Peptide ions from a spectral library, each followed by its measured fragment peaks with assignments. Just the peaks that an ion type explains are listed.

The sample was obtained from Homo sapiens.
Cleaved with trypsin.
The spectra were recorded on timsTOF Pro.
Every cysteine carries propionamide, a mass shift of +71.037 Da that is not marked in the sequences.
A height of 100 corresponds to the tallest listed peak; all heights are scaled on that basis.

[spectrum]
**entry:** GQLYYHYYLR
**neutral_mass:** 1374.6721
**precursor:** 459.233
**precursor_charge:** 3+
#m/e,abundance,Ion
1077.506,5,y_7
914.446,27,y_6
751.386,56,y_5
734.366,4,y_5-NH3
651.318,6,y_9-NH3(2+)
614.329,100,y_4
577.275,4,int. LYYH
539.263,21,y_7(2+)
464.194,10,int. YYH
451.267,25,y_3
376.205,10,y_5(2+)
301.129,9,int. YH
288.203,5,y_2
277.156,5,int. LY
271.179,8,a_3
Certainty: secure, 99%